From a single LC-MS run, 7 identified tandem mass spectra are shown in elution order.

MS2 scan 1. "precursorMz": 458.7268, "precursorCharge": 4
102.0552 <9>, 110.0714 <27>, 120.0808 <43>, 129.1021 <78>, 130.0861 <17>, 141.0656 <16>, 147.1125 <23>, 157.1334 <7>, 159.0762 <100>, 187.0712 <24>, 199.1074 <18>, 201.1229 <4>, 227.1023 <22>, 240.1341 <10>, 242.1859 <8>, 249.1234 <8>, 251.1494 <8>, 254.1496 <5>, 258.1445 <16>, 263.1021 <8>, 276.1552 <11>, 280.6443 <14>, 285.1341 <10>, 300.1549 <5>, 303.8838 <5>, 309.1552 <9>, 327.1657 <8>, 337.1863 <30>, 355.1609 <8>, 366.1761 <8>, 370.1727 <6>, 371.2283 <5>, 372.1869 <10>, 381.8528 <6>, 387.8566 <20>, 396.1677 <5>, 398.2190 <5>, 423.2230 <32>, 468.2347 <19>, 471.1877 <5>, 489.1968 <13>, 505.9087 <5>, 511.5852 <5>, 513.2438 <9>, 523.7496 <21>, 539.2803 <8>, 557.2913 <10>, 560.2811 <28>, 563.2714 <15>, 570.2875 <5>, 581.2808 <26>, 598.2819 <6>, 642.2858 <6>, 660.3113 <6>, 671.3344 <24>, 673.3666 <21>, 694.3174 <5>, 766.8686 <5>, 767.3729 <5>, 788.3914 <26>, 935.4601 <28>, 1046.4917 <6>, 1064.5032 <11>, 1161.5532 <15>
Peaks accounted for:
Imm-E 102.0552
Imm-H 110.0714
Imm-F 120.0808
y1-H2O 129.1021
y1-NH3 130.0861
y1 147.1125
a2 159.0762
b2 187.0712
int PE-CO 199.1074
int PE 227.1023
int IK 242.1859
int LH 251.1494
y2-H2O 258.1445
int FD 263.1021
y2 276.1552
y4++ 280.6443
int HF 285.1341
b3 300.1549
b6-H2O++ 327.1657
y5++ 337.1863
int DLH 366.1761
int IKE 371.2283
int KEN 372.1869
y9+++ 387.8566
int LHF 398.2190
y3 423.2230
y7++ 468.2347
int PEFD 489.1968
y12+++ 511.5852
int FDLH 513.2438
y8-H2O++ 523.7496
b5-H2O 539.2803
b5 557.2913
y4 560.2811
y9++ 581.2808
b6 671.3344
y5 673.3666
y11-NH3++ 694.3174
y12++ 766.8686
y12++ 13C 767.3729
y6 788.3914
y7 935.4601
y8-H2O 1046.4917
y8 1064.5032
y9 1161.5532
Assignment: DAIKENPEFDLHFEK (confident, 99%)
Molecular formula: C83H122N20O27
Monoisotopic mass: 1830.8788 Da
Mass error: -0.4 ppm
Intensity explained: 86%
Bonds covered: 12 of 14

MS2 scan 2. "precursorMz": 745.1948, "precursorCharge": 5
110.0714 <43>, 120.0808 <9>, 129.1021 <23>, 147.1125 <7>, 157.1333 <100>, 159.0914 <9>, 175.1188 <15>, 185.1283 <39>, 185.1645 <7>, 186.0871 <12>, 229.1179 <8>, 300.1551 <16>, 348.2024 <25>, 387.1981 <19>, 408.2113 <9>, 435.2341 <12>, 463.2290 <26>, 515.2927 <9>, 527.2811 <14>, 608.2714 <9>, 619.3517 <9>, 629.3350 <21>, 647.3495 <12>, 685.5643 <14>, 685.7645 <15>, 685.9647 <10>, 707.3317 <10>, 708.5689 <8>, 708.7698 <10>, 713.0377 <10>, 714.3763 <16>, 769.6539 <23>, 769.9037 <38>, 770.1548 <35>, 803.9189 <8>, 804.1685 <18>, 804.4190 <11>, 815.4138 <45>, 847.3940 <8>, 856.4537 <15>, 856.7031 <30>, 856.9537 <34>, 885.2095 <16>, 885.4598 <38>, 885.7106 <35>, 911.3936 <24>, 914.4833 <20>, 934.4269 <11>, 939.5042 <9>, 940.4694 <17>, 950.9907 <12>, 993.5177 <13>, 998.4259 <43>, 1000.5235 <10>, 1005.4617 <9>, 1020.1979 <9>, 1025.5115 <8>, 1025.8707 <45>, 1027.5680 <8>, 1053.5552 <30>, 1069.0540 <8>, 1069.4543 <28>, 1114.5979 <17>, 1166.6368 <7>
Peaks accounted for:
Imm-H 110.0714
a2 157.1333
Imm-W 159.0914
y1 175.1188
b2 185.1283
b3 300.1551
int PLH 348.2024
y3 387.1981
y6++ 408.2113
int DPLH 463.2290
y4 515.2927
a6 619.3517
y5 629.3350
b6 647.3495
y18+++ 713.0377
y6 815.4138
y7 914.4833
y16++ 950.9907
y26+++ 993.5177
y17++ 1000.5235
y27+++ 1025.8707
y8 1027.5680
y18++ 1069.0540
y9 1114.5979
Assignment: ALDPLHPPGPPKDLHHVDVDKTEVSLVWNKPDR (probable, 90%)
Molecular formula: C168H261N47O49
Monoisotopic mass: 3720.9376 Da
Mass error: -0.0 ppm
Intensity explained: 44%
Bonds covered: 15 of 32

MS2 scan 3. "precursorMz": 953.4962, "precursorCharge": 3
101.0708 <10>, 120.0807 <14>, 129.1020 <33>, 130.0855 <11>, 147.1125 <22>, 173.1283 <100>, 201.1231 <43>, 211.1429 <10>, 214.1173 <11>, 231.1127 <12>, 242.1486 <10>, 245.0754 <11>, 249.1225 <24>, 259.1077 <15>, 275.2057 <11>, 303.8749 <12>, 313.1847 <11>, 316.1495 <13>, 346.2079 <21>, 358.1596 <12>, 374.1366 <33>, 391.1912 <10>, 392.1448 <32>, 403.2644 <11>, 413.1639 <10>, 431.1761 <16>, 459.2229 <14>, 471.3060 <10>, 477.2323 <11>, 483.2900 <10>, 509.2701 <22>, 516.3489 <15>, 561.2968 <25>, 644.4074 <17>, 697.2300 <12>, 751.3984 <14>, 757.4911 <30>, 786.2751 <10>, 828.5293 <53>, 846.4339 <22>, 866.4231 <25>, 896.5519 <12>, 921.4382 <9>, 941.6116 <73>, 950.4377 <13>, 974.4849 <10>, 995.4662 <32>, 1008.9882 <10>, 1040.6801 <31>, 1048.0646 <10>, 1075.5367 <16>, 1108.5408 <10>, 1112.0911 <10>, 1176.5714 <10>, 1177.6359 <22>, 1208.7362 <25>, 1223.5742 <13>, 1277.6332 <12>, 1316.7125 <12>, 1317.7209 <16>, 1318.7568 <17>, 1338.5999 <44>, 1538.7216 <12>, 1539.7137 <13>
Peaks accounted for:
Imm-Q 101.0708
Imm-F 120.0807
y1-H2O 129.1020
y1-NH3 130.0855
y1 147.1125
a2 249.1225
b2-H2O 259.1077
y2 275.2057
int ALQ 313.1847
int IED 358.1596
b3-H2O 374.1366
b3 392.1448
y3 403.2644
y8++ 471.3060
int LQLQ 483.2900
y4 516.3489
y5 644.4074
y6 757.4911
y7 828.5293
y8 941.6116
b16-H2O++ 950.4377
y9 1040.6801
y18-NH3++ 1048.0646
y19-NH3++ 1112.0911
y20++ 1177.6359
Assignment: EFDINQQNSKIEDEQVLALQLQKK (probable, 90%)
Molecular formula: C124H204N34O43
Monoisotopic mass: 2857.4822 Da
Mass error: -5.4 ppm
Intensity explained: 43%
Bonds covered: 11 of 23

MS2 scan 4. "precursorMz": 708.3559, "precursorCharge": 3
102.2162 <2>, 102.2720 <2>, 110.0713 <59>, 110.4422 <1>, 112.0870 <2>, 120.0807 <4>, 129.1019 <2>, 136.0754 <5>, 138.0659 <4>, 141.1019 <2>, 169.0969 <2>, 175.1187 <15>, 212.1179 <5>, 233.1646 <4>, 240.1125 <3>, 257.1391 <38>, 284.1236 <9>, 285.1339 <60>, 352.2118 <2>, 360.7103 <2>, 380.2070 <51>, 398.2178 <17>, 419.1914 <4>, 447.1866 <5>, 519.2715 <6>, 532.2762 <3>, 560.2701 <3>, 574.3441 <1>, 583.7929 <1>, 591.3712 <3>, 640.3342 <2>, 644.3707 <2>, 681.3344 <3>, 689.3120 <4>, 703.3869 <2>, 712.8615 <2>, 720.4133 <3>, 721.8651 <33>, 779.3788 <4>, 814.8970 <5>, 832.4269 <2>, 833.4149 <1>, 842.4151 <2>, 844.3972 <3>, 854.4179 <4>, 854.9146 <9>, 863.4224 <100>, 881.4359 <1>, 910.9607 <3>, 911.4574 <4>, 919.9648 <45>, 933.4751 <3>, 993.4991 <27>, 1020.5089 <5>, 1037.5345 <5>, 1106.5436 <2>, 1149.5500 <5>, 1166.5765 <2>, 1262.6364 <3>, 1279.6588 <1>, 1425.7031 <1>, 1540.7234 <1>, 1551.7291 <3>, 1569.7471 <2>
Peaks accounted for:
Imm-H 110.0713
Imm-R-NH3 112.0870
Imm-F 120.0807
Imm-Y 136.0754
int PA-CO 141.1019
int PA 169.0969
y1 175.1187
a2 257.1391
int PAD 284.1236
b2 285.1339
y5++ 360.7103
b3-H2O 380.2070
b3 398.2178
int PADY 447.1866
y8++ 519.2715
int PADYL 560.2701
y4-NH3 574.3441
y9++ 583.7929
y4 591.3712
y10++ 640.3342
b6 681.3344
int PADYLE 689.3120
y5-NH3 703.3869
y11-H2O++ 712.8615
y5 720.4133
y11++ 721.8651
y12++ 779.3788
y13++ 814.8970
y6-NH3 832.4269
b7 844.3972
y14-H2O++ 854.4179
y14-NH3++ 854.9146
y14++ 863.4224
y15-H2O++ 910.9607
y15-NH3++ 911.4574
y15++ 919.9648
y7-NH3 933.4751
y16++ 993.4991
y8-NH3 1020.5089
y8 1037.5345
y9-NH3 1149.5500
y9 1166.5765
y10-NH3 1262.6364
y10 1279.6588
y11-NH3 1425.7031
y12-NH3 1540.7234
Assignment: HFIPADYLESTEEFIRR (confident, 99%)
Molecular formula: C97H143N25O29
Monoisotopic mass: 2122.0484 Da
Mass error: -1.2 ppm
Intensity explained: 93%
Bonds covered: 12 of 16

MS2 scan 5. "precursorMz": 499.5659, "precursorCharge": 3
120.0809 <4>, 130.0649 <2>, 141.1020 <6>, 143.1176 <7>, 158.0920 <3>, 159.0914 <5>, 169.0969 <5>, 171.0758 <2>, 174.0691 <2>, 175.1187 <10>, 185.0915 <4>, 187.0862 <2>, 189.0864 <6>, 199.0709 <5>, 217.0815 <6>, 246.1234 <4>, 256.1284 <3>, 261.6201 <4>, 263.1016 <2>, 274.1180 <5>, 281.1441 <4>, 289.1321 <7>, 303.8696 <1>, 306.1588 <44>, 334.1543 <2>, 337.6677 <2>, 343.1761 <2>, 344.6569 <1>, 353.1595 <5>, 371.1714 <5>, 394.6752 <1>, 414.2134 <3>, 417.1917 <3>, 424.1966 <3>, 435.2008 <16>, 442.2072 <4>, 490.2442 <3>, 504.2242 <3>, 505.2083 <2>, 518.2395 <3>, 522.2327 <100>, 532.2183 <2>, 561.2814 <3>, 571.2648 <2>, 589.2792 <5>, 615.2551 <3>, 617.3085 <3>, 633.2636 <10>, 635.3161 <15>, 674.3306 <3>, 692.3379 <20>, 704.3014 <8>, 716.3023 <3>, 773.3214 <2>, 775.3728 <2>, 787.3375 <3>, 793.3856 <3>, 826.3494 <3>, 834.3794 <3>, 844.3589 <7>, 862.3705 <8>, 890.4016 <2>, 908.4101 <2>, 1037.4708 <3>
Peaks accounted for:
Imm-F 120.0809
a2 141.1020
y1-NH3 158.0920
Imm-W 159.0914
b2 169.0969
y1 175.1187
int PS 185.0915
int DT-CO 189.0864
int DT-H2O 199.0709
int DT 217.0815
int SW-CO 246.1234
b3 256.1284
y4++ 261.6201
int FD 263.1016
int SW 274.1180
y2-NH3 289.1321
y2 306.1588
int WF 334.1543
y6-H2O++ 337.6677
int PSW-H2O 353.1595
int PSW 371.1714
a4 414.2134
y3-H2O 417.1917
b4-H2O 424.1966
y3 435.2008
b4 442.2072
y4-H2O 504.2242
y4-NH3 505.2083
int PSWF 518.2395
y4 522.2327
a5 561.2814
b5-H2O 571.2648
b5 589.2792
y5-H2O 617.3085
int PSWFD 633.2636
y5 635.3161
y6-H2O 674.3306
y6 692.3379
b6 704.3014
y7-H2O 775.3728
b7-H2O 787.3375
y7 793.3856
a8 834.3794
b8-H2O 844.3589
b8 862.3705
y8-H2O 890.4016
y8 908.4101
y9-H2O 1037.4708
Assignment: APSWFDTGLSEMR (confident, 99%)
Molecular formula: C66H97N17O21S
Monoisotopic mass: 1495.6766 Da
Mass error: -0.5 ppm
Intensity explained: 90%
Bonds covered: 11 of 12

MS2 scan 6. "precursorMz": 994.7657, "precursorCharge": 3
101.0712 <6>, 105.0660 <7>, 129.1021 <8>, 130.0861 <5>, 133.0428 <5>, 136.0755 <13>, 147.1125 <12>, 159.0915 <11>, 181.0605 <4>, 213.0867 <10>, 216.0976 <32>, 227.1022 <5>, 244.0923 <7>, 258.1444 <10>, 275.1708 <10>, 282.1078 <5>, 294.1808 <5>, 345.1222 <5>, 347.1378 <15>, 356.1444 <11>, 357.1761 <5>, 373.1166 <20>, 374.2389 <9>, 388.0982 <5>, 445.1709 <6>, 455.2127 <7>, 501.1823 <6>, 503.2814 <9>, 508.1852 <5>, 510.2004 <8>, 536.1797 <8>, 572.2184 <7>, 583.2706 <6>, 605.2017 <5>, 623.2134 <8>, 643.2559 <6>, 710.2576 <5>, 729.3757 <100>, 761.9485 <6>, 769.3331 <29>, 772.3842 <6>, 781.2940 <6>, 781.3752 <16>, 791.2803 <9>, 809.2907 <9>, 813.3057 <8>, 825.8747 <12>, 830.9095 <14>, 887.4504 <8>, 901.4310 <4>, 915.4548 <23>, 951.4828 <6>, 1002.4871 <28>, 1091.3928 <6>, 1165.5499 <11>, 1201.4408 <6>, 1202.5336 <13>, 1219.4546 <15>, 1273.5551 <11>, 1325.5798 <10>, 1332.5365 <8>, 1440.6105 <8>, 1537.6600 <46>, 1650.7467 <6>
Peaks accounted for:
Imm-Q 101.0712
y1-H2O 129.1021
y1-NH3 130.0861
Imm-C(cam) 133.0428
Imm-Y 136.0755
y1 147.1125
Imm-W 159.0915
int PD 213.0867
b2 216.0976
int PE 227.1022
int DQ 244.0923
y2-NH3 258.1444
y2 275.1708
b3 347.1378
int PEE 356.1444
int DQI 357.1761
int PDC(+57.02) 373.1166
y3 374.2389
int PEEV 455.2127
y4 503.2814
b4 510.2004
int PDC(+57.02)Y 536.1797
int PEEVQ 583.2706
int PDC(+57.02)YS 623.2134
y6 729.3757
y12++ 769.3331
int PDC(+57.02)YSW 809.2907
b7 813.3057
y13++ 825.8747
y7 915.4548
y8 1002.4871
b9 1091.3928
y9 1165.5499
b10-H2O 1201.4408
b10 1219.4546
y10 1325.5798
b11 1332.5365
y11 1440.6105
y12 1537.6600
y13 1650.7467
Assignment: SQMYSTDYDQILPDC(+57.02)YSWPEEVQK (confident, 99%)
Molecular formula: C131H188N30O46S2
Monoisotopic mass: 2981.2735 Da
Mass error: +0.6 ppm
Intensity explained: 76%
Bonds covered: 18 of 23

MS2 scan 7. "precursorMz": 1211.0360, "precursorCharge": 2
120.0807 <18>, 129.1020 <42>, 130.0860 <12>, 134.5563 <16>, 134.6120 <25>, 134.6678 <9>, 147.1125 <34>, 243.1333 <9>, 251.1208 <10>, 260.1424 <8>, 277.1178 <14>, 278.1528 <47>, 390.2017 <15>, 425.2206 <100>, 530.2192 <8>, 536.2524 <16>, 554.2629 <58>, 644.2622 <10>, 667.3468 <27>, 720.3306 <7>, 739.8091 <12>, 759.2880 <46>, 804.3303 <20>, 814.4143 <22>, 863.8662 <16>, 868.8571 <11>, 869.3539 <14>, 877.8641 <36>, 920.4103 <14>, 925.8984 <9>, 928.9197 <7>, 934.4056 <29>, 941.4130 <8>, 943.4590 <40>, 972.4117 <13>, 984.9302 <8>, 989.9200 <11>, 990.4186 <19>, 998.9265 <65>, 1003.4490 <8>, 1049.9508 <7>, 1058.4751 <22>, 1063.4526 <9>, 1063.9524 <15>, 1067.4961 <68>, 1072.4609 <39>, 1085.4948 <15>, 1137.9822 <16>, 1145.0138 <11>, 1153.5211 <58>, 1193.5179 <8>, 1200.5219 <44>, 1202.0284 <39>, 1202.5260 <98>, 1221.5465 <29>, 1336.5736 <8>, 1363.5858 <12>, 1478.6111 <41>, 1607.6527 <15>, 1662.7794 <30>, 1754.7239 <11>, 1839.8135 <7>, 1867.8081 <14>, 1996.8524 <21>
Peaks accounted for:
Imm-F 120.0807
y1-H2O 129.1020
y1-NH3 130.0860
y1 147.1125
int LE 243.1333
y2-H2O 260.1424
int EF 277.1178
y2 278.1528
int EFL 390.2017
y3 425.2206
b5 530.2192
y4-H2O 536.2524
y4 554.2629
b6 644.2622
y5 667.3468
b13++ 739.8091
b7 759.2880
b14++ 804.3303
y6 814.4143
b15-H2O++ 868.8571
b15-NH3++ 869.3539
b15++ 877.8641
b16-NH3++ 925.8984
b16++ 934.4056
y7 943.4590
b9 972.4117
b17-H2O++ 989.9200
b17-NH3++ 990.4186
b17++ 998.9265
y16++ 1003.4490
y8 1058.4751
b18-H2O++ 1063.4526
b18-NH3++ 1063.9524
y17++ 1067.4961
b18++ 1072.4609
b10 1085.4948
b19++ 1137.9822
y19-NH3++ 1145.0138
y19++ 1153.5211
b11 1200.5219
p-H2O++ 1202.0284
p-NH3++ 1202.5260
y9 1221.5465
y10 1336.5736
b12 1363.5858
b13 1478.6111
b14 1607.6527
y13 1662.7794
b15 1754.7239
a16 1839.8135
b16 1867.8081
b17 1996.8524
Assignment: DGDKNNDGRIDYDEFLEFMK (confident, 99%)
Molecular formula: C104H153N27O38S
Monoisotopic mass: 2420.0591 Da
Mass error: -0.7 ppm
Intensity explained: 91%
Bonds covered: 17 of 19

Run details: The sample derives from Homo sapiens. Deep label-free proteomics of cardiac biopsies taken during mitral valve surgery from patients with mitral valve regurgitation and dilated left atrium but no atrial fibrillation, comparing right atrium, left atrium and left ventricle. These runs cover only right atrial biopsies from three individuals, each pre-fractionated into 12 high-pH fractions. Sample details: material: right atrium biopsy; clinical group: mitral valve regurgitation; fraction: 11. The digesting enzyme was trypsin. Fragment spectra were generated by HCD and measured on Q Exactive.